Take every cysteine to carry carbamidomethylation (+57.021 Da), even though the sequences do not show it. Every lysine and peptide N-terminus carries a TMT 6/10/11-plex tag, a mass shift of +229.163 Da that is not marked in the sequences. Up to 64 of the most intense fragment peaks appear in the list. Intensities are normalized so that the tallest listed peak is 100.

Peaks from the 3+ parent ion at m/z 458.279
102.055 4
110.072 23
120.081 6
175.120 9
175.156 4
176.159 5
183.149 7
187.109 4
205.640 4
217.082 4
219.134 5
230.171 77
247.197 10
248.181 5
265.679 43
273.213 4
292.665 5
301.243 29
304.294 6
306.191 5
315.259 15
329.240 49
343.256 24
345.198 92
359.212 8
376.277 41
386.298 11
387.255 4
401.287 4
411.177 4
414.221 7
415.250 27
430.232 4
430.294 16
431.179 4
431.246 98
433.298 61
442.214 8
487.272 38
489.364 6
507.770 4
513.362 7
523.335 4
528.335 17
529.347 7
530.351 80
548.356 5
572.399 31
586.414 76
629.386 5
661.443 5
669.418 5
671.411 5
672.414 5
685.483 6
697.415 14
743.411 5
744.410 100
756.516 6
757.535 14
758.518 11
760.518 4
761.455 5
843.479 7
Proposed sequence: GQLTDVPGK (99%)
Molecular formula: C55[13C]8H107N13[15N]2O18; Theoretical neutral mass: 1371.8128 Da; Organism: Rattus norvegicus; Order not fixed by the main ion series: G1-Q2
Fragment matches: cleaved tag (230.171), y3++ (265.679), y1 (376.277), a2 (387.255), b2 (415.250), y2 (433.298), b3 (528.335), y3 (530.351), b4 (629.386), b5 (744.410), b6 (843.479)

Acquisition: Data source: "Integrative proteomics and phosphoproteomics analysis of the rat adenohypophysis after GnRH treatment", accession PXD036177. This one is from Rattus norvegicus. Recorded for this sample: material: adenohypophysis; multiplexed conditions: negative control and GnRH (gonadorelin) treated. The protease here was trypsin. The instrument was Q Exactive HF, and the fragmentation method was HCD.